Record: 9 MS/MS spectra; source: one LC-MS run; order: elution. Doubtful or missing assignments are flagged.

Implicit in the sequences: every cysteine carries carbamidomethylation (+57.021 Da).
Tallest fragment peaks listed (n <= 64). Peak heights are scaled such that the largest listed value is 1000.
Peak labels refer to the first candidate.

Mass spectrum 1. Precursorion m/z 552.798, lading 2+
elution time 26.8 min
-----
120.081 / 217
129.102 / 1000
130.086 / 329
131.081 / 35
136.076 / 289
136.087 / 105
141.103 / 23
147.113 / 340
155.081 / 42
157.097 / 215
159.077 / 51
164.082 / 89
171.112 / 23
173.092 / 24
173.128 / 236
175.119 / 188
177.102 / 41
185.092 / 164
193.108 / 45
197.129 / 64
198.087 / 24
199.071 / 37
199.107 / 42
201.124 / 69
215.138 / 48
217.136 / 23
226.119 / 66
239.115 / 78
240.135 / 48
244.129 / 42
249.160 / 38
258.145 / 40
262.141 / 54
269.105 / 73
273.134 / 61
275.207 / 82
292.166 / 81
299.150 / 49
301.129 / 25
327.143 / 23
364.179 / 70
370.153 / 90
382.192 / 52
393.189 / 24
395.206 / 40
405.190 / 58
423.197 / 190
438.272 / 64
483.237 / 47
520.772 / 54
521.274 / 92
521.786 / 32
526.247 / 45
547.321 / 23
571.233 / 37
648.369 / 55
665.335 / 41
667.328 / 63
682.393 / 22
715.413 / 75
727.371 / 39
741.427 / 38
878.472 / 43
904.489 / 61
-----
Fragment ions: y1-H2O 129.102, y1-NH3 130.086, imm Y 136.076, y1 147.113, a2 157.097, b2 185.092, a3 258.145, y2 275.207, internal-THM 370.153, internal-HMI 382.192, a4 395.206, b4-H2O 405.190, b4 423.197, y3 438.272, internal-THMI 483.237, b6 667.328, y5 682.393
Peptide call: [Delta:H(2)C(2)]-SATHMIYKK
Confidence in the match: 85%
Not ruled out: none of these, probability 15%
Calculated mass: 1103.5798 Da
Observed mass: 1103.581 Da
Residues whose order the peaks leave open: S1-A2, T3-H4, M5-I6

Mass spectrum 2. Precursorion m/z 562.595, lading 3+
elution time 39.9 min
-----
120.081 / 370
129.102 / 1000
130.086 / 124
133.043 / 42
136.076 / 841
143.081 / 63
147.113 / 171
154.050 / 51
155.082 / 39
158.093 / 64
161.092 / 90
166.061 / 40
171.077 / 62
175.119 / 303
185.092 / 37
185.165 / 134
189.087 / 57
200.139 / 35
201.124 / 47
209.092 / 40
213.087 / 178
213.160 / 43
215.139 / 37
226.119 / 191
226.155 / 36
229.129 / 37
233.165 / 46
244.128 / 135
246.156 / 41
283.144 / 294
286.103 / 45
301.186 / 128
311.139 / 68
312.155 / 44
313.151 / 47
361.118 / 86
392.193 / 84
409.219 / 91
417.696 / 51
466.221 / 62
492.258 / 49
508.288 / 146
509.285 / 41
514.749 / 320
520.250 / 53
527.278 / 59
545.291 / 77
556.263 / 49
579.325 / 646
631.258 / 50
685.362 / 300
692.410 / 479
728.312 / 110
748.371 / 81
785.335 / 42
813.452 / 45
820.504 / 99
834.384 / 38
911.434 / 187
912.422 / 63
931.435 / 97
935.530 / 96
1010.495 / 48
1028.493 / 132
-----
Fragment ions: imm F 120.081, y1-H2O 129.102, y1-NH3 130.086, imm Y 136.076, y1 147.113, y2-H2O 226.155, a2 283.144, y3 301.186, b2 311.139, y8++ 417.696, y9++ 466.221, y10++ 514.749, internal-PPH[Oxidation]AH 556.263, internal-PH[Oxidation]AHGD 631.258, y8 834.384, y9 931.435, y10 1028.493
Peptide call: YFISM[Oxidation]PPH[Oxidation]AHGDGPK
Confidence in the match: 20%
Not ruled out: YFISM[Oxidation]PPHAH[Oxidation]GDGPK, probability 20%; none of these, probability 60%
Observed mass: 1684.763 Da

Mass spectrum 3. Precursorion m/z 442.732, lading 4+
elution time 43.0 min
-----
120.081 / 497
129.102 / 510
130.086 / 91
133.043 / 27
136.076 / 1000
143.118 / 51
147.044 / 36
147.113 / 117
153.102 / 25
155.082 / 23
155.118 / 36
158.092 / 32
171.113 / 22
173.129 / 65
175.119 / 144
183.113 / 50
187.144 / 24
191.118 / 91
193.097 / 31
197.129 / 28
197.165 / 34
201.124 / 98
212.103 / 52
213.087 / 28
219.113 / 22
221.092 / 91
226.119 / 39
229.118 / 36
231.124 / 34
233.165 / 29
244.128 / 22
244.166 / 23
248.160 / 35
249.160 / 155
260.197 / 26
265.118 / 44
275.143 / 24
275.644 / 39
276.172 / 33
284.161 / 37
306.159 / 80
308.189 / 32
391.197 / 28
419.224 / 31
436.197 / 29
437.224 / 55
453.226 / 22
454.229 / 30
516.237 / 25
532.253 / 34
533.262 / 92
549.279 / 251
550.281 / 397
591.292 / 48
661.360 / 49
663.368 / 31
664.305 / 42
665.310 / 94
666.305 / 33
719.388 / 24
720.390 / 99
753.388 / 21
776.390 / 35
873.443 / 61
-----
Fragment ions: imm F 120.081, y1-H2O 129.102, y1-NH3 130.086, imm Y 136.076, y1 147.113, internal-DL-CO 201.124, internal-NP 212.103, internal-PD 213.087, internal-DL 229.118, internal-KD 244.128, y2 248.160, a2 249.160, internal-FK 276.172, internal-FKD 391.197, y4 419.224, y8++ 437.224, y5-NH3 516.237, y5 533.262, y6 661.360, y7 776.390, y8 873.443
Peptide call: YIFKDLNPDKNGNTK with an M+1 precursor
Confidence in the match: 95%
Formula: C79H123N21O25
Calculated mass: 1765.8999 Da
Observed mass: 1766.899 Da (M+1 peak)
Residues whose order the peaks leave open: Y1-N7, G12-N13

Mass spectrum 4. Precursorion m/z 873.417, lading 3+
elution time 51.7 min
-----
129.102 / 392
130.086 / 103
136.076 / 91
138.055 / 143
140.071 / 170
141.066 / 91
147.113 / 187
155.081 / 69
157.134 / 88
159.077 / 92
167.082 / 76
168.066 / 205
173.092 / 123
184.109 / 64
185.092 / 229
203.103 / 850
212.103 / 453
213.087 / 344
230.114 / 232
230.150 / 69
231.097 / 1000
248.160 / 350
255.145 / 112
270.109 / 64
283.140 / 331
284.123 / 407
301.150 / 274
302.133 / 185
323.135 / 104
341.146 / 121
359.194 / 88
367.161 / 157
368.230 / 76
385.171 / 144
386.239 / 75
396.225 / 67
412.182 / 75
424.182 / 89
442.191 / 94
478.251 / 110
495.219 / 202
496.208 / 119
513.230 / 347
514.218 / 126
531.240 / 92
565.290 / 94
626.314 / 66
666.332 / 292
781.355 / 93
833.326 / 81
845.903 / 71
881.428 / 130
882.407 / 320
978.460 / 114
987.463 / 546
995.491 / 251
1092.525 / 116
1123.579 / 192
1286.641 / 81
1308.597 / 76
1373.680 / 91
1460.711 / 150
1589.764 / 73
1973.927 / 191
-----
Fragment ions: y1-H2O 129.102, y1-NH3 130.086, imm Y 136.076, internal-GT-H2O 141.066, y1 147.113, internal-TA-H2O 155.081, internal-GT 159.077, internal-TA 173.092, a2 203.103, internal-AGT-H2O 212.103, b2-H2O 213.087, internal-AGT 230.114, y2-H2O 230.150, b2 231.097, y2 248.160, y5++ 283.140, b3-H2O 284.123, internal-AGTA 301.150, b3 302.133, b4-H2O 341.146, y3-H2O 359.194, internal-PDAT 385.171, b5-H2O 442.191, y4 478.251, b6-H2O 513.230, b6 531.240, y5 565.290, b7-H2O 626.314, y6 666.332, y7 781.355, y15++ 845.903, y16++ 881.428, y8 882.407, y9-NH3 978.460, y18++ 987.463, y9 995.491, y10 1123.579, y11 1286.641, y12 1373.680, y13 1460.711, y14 1589.764, y18 1973.927
Peptide call: TEAGTAIPDATESSYKITDTSTETK with an M+1 precursor
Confidence in the match: 99%
Formula: C109H177N27O47
Calculated mass: 2616.2290 Da
Observed mass: 2617.229 Da (M+1 peak)
Residues whose order the peaks leave open: T1-E2, G4-A6, P8-D9, T22-E23

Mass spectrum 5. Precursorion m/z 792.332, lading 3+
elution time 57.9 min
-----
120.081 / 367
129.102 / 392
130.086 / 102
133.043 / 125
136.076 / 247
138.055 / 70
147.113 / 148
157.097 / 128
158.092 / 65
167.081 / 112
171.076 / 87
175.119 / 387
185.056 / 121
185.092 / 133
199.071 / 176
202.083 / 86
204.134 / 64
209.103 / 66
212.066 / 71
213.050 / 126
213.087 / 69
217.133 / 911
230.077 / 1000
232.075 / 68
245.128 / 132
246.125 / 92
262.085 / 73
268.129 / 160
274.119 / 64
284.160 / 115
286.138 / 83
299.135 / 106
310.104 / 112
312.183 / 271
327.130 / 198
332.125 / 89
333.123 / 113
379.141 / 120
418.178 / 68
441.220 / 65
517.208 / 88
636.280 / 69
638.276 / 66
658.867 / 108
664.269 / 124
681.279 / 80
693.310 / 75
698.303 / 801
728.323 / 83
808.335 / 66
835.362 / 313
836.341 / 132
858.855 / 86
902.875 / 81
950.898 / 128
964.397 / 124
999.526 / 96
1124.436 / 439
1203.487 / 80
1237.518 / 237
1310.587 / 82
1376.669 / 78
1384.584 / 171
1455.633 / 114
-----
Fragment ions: imm F 120.081, imm C(cam) 133.043, internal-PS-CO 157.097, y1-NH3 158.092, internal-PS-H2O 167.081, y1 175.119, internal-PS 185.092, a2 202.083, b2-H2O 212.066, b2-NH3 213.050, internal-PF-CO 217.133, b2 230.077, internal-CA 232.075, internal-PF 245.128, internal-IC-CO 246.125, internal-TC 262.085, internal-PST-H2O 268.129, internal-IC 274.119, internal-PST 286.138, a3 299.135, b3-NH3 310.104, b3 327.130, internal-TCA 333.123, internal-CAF 379.141, y3 441.220, internal-PSTCA 517.208, y5-NH3 681.279, y5 698.303, y11++ 728.323, y12++ 808.335, y6 835.362, y13++ 858.855, y15++ 950.898, y7 964.397, y8 1124.436, y9 1237.518, y10 1384.584, y11 1455.633
Peptide call: DNPFPSTCAFICEHPCEHR with an M+1 precursor
Confidence in the match: 99%
Formula: C100H144N30O32S3
Calculated mass: 2372.9725 Da
Observed mass: 2373.974 Da (M+1 peak)
Residues whose order the peaks leave open: D1-N2, P5-S6, P15-C16, E17-H18

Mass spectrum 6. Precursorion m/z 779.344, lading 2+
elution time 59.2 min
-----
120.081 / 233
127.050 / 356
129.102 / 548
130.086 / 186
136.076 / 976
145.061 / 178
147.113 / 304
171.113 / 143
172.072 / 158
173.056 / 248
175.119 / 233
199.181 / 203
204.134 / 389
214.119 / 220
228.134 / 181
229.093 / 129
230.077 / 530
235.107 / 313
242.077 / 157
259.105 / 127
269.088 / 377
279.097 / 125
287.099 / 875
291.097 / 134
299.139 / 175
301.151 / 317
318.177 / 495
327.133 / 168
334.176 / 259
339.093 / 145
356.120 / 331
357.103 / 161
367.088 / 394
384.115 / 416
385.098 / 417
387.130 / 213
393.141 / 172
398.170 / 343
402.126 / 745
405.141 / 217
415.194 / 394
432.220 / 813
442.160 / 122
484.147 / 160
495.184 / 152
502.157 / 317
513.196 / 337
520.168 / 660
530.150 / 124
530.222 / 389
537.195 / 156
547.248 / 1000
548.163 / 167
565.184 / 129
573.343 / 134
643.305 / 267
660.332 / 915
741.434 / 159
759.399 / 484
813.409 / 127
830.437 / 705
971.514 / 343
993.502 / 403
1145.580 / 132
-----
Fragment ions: y1-H2O 129.102, y1-NH3 130.086, imm Y 136.076, a2 145.061, y1 147.113, internal-AV 171.113, internal-GN 172.072, b2 173.056, y2 204.134, internal-NN 229.093, internal-ND 230.077, internal-YA 235.107, a3 259.105, b3-H2O 269.088, internal-DY 279.097, b3 287.099, internal-YY-CO 299.139, y3-NH3 301.151, y3 318.177, internal-YY 327.133, internal-YAV 334.176, b4-H2O 384.115, b4-NH3 385.098, internal-NDY 393.141, internal-YYA 398.170, b4 402.126, y4-NH3 415.194, y4 432.220, internal-DYY 442.160, internal-DYYA 513.196, y5-NH3 530.222, a5 537.195, y5 547.248, b5-NH3 548.163, b5 565.184, y6-NH3 643.305, y6 660.332, y7 759.399, y8-NH3 813.409, y8 830.437, y9 993.502
Peptide call: N[Deamidated]GNDYYAVIDNNGK
Confidence in the match: 80%
Not ruled out: NGN[Deamidated]DYYAVIDNNGK, probability 15%
Observed mass: 1556.673 Da

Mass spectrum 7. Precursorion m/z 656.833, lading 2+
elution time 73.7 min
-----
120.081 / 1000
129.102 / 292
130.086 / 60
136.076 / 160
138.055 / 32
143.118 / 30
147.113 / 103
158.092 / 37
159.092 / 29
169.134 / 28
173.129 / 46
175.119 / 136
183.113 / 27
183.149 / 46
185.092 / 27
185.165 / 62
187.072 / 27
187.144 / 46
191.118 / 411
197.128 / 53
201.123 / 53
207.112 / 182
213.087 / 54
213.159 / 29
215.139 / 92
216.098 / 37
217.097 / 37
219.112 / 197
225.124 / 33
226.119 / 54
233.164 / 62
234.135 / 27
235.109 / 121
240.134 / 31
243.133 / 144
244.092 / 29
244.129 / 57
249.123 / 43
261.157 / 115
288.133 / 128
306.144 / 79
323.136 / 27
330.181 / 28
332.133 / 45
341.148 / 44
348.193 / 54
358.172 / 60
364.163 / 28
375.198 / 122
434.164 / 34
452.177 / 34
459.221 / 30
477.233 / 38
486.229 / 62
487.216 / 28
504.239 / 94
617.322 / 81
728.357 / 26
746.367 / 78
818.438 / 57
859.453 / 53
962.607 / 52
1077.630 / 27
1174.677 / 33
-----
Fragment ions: imm F 120.081, y1-H2O 129.102, y1-NH3 130.086, y1 147.113, a2 191.118, internal-FS-CO 207.112, internal-LE-CO 215.139, internal-EN-CO 216.098, internal-FS-H2O 217.097, b2 219.112, internal-LE-H2O 225.124, internal-FS 235.109, internal-LE 243.133, internal-EN 244.092, y2-NH3 244.129, y2 261.157, b3-H2O 288.133, b3 306.144, internal-SFL-H2O 330.181, internal-SFL 348.193, y3-NH3 358.172, y3 375.198, internal-SFLE 477.233, y4-H2O 486.229, y4-NH3 487.216, y4 504.239, y5 617.322, y6-H2O 728.357, y6 746.367, y7 859.453
Peptide call: AFSFLEIENNK with an M+1 precursor
Confidence in the match: 99%
Formula: C60H90N14O19
Calculated mass: 1310.6507 Da
Observed mass: 1311.651 Da (M+1 peak)
Residues whose order the peaks leave open: A1-F2

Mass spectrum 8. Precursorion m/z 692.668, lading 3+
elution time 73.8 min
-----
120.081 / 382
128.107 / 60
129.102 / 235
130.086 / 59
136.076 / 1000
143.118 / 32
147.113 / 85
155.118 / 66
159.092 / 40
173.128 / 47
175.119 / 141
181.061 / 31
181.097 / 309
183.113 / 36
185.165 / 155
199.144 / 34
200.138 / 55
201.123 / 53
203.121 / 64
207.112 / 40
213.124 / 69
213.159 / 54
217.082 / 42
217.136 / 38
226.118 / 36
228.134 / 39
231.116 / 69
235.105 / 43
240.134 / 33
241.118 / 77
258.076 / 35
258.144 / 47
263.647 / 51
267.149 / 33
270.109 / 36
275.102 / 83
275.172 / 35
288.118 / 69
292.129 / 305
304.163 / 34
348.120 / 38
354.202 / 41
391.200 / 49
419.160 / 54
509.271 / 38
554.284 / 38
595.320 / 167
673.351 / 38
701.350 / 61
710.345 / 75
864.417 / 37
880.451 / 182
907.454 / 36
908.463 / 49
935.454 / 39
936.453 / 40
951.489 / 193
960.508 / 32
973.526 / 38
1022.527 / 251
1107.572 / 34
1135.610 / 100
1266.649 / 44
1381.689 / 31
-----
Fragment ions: imm Y 136.076, y1 175.119, internal-QV-CO 200.138, internal-VM-CO 203.121, internal-TD 217.082, internal-QV 228.134, internal-VM 231.116, internal-KE-H2O 240.134, internal-KE 258.144, internal-ATD-H2O 270.109, b2-NH3 275.102, internal-ATD 288.118, b2 292.129, y2 304.163, internal-TDM 348.120, b3 391.200, internal-MATD 419.160, y4 595.320, y5 710.345, y7 880.451, y8 951.489, y9 1022.527, y10 1135.610, y11 1266.649, y12 1381.689
Peptide call: YQVMATDMLAAGLDYKER with an M+1 precursor
Confidence in the match: 99%
Formula: C90H143N23O29S2
Calculated mass: 2073.9863 Da
Observed mass: 2074.982 Da (M+1 peak)
Residues whose order the peaks leave open: Y1-Q2, M4-T6, G12-L13, Y15-K16

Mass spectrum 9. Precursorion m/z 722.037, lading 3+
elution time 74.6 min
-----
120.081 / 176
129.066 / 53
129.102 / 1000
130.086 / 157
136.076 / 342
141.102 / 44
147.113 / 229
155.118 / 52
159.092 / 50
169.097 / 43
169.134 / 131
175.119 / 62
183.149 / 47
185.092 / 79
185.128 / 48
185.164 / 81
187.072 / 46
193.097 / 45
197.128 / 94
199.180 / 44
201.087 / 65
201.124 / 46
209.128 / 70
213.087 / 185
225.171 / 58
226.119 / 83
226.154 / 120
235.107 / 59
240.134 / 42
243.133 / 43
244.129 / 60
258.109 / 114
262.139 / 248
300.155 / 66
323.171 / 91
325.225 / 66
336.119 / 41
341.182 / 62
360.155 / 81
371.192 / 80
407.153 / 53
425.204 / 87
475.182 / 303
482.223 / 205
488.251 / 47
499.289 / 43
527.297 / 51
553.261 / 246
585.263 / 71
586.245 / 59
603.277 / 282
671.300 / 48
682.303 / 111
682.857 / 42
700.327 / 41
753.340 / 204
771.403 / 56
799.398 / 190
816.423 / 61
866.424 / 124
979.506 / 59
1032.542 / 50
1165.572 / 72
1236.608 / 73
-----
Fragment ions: imm F 120.081, internal-AG 129.066, y1-H2O 129.102, y1-NH3 130.086, imm Y 136.076, y1 147.113, internal-PV-CO 169.134, internal-PD-CO 185.092, internal-LA 185.128, internal-GE 187.072, internal-PV 197.128, internal-AE 201.087, b2-NH3 209.128, internal-PD 213.087, b2 226.154, internal-EL 243.133, y2-H2O 244.129, internal-AGE 258.109, y2 262.139, internal-GEL 300.155, b3-H2O 323.171, internal-PVK 325.225, internal-GYD 336.119, b3 341.182, internal-PDF 360.155, internal-AGEL 371.192, internal-AGYD 407.153, y3 425.204, internal-PDFD 475.182, y4 482.223, b4 488.251, y5 553.261, b5-H2O 585.263, b5-NH3 586.245, b5 603.277, internal-PDFDPV 671.300, y6 682.303, y13++ 682.857, b6 700.327, y7 753.340, a7 771.403, b7 799.398, y8 866.424, y9 979.506, y11 1165.572, y12 1236.608
Peptide call: KPDFDPVKAGELLAEAGYDK with an M+1 precursor
Confidence in the match: 99%
Formula: C98H151N23O32
Calculated mass: 2162.0895 Da
Observed mass: 2163.089 Da (M+1 peak)
Residues whose order the peaks leave open: K1-P2, G10-E11

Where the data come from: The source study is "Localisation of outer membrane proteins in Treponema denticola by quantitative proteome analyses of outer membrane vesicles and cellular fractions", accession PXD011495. Species sampled: Treponema denticola ATCC 35405. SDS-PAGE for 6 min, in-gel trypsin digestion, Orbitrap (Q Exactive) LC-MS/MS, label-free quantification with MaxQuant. Proteolytic enzyme: trypsin. MS used: Q Exactive.